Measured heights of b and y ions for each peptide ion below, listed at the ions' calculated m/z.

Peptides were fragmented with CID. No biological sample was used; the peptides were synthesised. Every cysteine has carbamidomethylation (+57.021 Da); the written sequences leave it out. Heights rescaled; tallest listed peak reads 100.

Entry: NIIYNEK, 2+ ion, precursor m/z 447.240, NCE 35
147.113 0.2 [y1]
228.134 30.2 [b2]
276.155 0.1 [y2]
277.134 0.1 [y4 2+]
333.676 0.2 [y5 2+]
341.218 11.4 [b3]
390.198 3.5 [y3]
390.219 3.5 [y6 2+]
504.282 0.6 [b4]
553.262 18.1 [y4]
618.325 0.3 [b5]
666.346 100.0 [y5]
747.367 0.1 [b6]
779.430 0.3 [y6]

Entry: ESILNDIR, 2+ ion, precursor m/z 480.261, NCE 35
175.119 20.4 [y1]
217.082 1.9 [b2]
259.140 0.1 [y4 2+]
288.203 35.9 [y2]
315.682 4.7 [y5 2+]
330.166 4.4 [b3]
372.224 13.6 [y6 2+]
403.230 60.3 [y3]
443.250 4.5 [b4]
517.273 100.0 [y4]
557.293 1.2 [b5]
630.357 52.1 [y5]
672.320 13.1 [b6]
743.441 9.8 [y6]
785.404 0.7 [b7]
830.473 0.7 [y7]

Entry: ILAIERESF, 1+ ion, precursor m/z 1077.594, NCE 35
382.161 17.7 [y3]
411.297 4.3 [b4]
538.262 100.0 [y4]
540.339 8.0 [b5]
667.305 15.7 [y5]
696.440 73.6 [b6]
780.389 25.6 [y6]
825.483 56.4 [b7]
851.426 29.2 [y7]
912.515 59.3 [b8]
964.510 10.1 [y8]

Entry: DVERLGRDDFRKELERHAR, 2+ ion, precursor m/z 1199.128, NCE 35
344.145 0.2 [b3]
383.215 3.9 [y3]
500.246 2.7 [b4]
539.316 10.4 [y4]
613.330 0.8 [b5]
668.359 0.5 [y5]
670.352 4.6 [b6]
671.379 1.1 [y10 2+]
744.389 0.3 [b12 2+]
781.443 9.0 [y6]
826.453 22.4 [b7]
864.456 0.7 [y13 2+]
865.453 0.3 [b14 2+]
910.485 4.0 [y7]
941.480 100.0 [b8]
949.509 2.6 [y15 2+]
1008.024 0.2 [b16 2+]
1027.559 15.1 [y16 2+]
1038.580 10.4 [y8]
1056.507 15.6 [b9]
1076.554 2.4 [b17 2+]
1112.073 57.6 [b18 2+]
1141.615 64.3 [y18 2+]
1203.575 0.5 [b10]

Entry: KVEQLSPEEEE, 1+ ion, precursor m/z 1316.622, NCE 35
406.146 0.6 [y3]
485.272 12.3 [b4]
535.188 1.4 [y4]
598.356 21.0 [b5]
632.241 46.2 [y5]
685.388 72.8 [b6]
719.273 18.1 [y6]
782.441 4.2 [b7]
832.357 5.3 [y7]
911.483 29.9 [b8]
960.416 9.8 [y8]
1040.526 57.9 [b9]
1089.458 7.1 [y9]
1169.568 100.0 [b10]
1188.527 4.0 [y10]

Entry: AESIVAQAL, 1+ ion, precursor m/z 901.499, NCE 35
288.119 0.4 [b3]
331.198 2.4 [y3]
401.203 2.6 [b4]
402.235 4.3 [y4]
500.271 12.7 [b5]
501.303 9.6 [y5]
571.309 23.4 [b6]
614.387 2.7 [y6]
699.367 38.2 [b7]
701.419 4.9 [y7]
770.404 100.0 [b8]

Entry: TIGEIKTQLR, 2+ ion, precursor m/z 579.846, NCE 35
175.119 1.8 [y1]
215.139 7.0 [b2]
272.160 3.3 [b3]
288.203 2.9 [y2]
323.206 1.2 [y5 2+]
372.219 0.3 [b7 2+]
379.748 10.7 [y6 2+]
401.203 8.9 [b4]
416.262 6.0 [y3]
436.248 0.6 [b8 2+]
444.269 1.4 [y7 2+]
472.780 100.0 [y8 2+]
514.287 4.3 [b5]
517.309 31.4 [y4]
529.322 10.8 [y9 2+]
642.382 1.7 [b6]
645.404 35.1 [y5]
743.430 2.0 [b7]
758.488 27.9 [y6]
871.488 1.7 [b8]
887.531 3.1 [y7]
944.552 41.5 [y8]
984.572 3.6 [b9]
1057.636 0.2 [y9]

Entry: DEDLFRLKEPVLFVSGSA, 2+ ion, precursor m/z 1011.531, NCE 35
321.140 1.6 [y4]
360.104 10.5 [b3]
420.209 6.3 [y5]
473.188 4.5 [b4]
567.277 14.7 [y6]
567.314 14.7 [y11 2+]
573.793 3.9 [b9 2+]
620.256 4.0 [b5]
622.320 2.9 [b10 2+]
671.854 9.0 [b11 2+]
680.361 10.5 [y7]
701.906 3.4 [y13 2+]
728.396 5.8 [b12 2+]
775.440 2.6 [y14 2+]
776.357 32.8 [b6]
779.430 4.8 [y8]
801.930 24.6 [b13 2+]
831.983 45.3 [y15 2+]
851.464 51.0 [b14 2+]
876.483 49.9 [y9]
889.441 52.9 [b7]
889.496 52.9 [y16 2+]
894.980 21.1 [b15 2+]
923.491 21.6 [b16 2+]
954.017 70.0 [y17 2+]
967.007 34.2 [b17 2+]
1005.525 0.1 [y10]
1017.536 53.8 [b8]
1133.620 9.3 [y11]
1146.579 100.0 [b9]
1243.632 4.4 [b10]
1246.704 11.7 [y12]
1342.700 36.6 [b11]
1402.805 4.8 [y13]
1455.784 46.5 [b12]
1549.874 1.8 [y14]
1602.853 17.7 [b13]
1662.958 0.2 [y15]
1701.921 3.6 [b14]
1777.985 0.2 [y16]
1788.953 0.2 [b15]
1845.974 0.2 [b16]

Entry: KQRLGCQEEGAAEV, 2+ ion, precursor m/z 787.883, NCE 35
247.129 0.3 [y2]
257.161 0.6 [b2]
318.166 0.8 [y3]
389.203 2.3 [y4]
413.262 3.9 [b3]
436.232 1.0 [b7 2+]
446.225 1.5 [y5]
500.753 3.3 [b8 2+]
526.346 3.4 [b4]
565.275 10.5 [b9 2+]
575.267 2.7 [y6]
583.367 4.9 [b5]
593.785 3.8 [b10 2+]
629.304 32.5 [b11 2+]
664.822 53.8 [b12 2+]
704.310 1.3 [y7]
723.836 5.1 [y13 2+]
729.344 100.0 [b13 2+]
743.398 3.3 [b6]
832.368 1.0 [y8]
871.457 8.3 [b7]
992.399 0.6 [y9]
1000.499 16.5 [b8]
1049.420 1.0 [y10]
1129.542 20.6 [b9]
1162.505 2.1 [y11]
1186.563 3.2 [b10]
1257.600 4.9 [b11]
1318.606 5.5 [y12]
1328.638 4.0 [b12]
1446.664 2.9 [y13]
1457.680 0.6 [b13]

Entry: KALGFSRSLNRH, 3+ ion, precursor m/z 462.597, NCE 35
156.077 4.9 [y1]
157.115 0.7 [b3 2+]
200.139 0.9 [b2]
259.160 0.2 [b5 2+]
270.156 0.3 [y4 2+]
302.676 0.9 [b6 2+]
312.178 0.6 [y2]
313.223 1.9 [b3]
370.245 1.5 [b4]
380.727 2.1 [b7 2+]
391.723 0.6 [y6 2+]
424.243 1.5 [b8 2+]
426.221 2.4 [y3]
435.239 5.1 [y7 2+]
480.785 0.7 [b9 2+]
508.773 3.6 [y8 2+]
517.313 1.1 [b5]
537.284 12.2 [y9 2+]
537.806 8.7 [b10 2+]
539.305 2.9 [y4]
593.826 30.9 [y10 2+]
604.345 0.4 [b6]
615.857 8.1 [b11 2+]
626.337 2.7 [y5]
629.344 100.0 [y11 2+]
760.446 1.2 [b7]
847.478 0.1 [b8]
869.470 0.1 [y7]
1016.538 0.1 [y8]
1073.560 0.1 [y9]
1074.605 0.1 [b10]

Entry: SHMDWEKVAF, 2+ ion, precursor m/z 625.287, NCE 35
225.098 10.4 [b2]
237.123 12.1 [y2]
297.168 0.4 [y5 2+]
329.126 1.3 [b5 2+]
336.192 1.2 [y3]
356.139 6.3 [b3]
390.208 2.3 [y6 2+]
457.695 4.6 [b7 2+]
464.287 4.2 [y4]
471.166 8.3 [b4]
507.229 27.1 [b8 2+]
513.242 1.3 [y8 2+]
542.748 100.0 [b9 2+]
581.771 3.3 [y9 2+]
593.329 12.6 [y5]
657.245 4.5 [b5]
779.409 5.8 [y6]
786.288 14.3 [b6]
894.436 7.5 [y7]
914.383 6.5 [b7]
1013.451 12.9 [b8]
1025.476 13.0 [y8]
1084.488 5.7 [b9]
1162.535 0.1 [y9]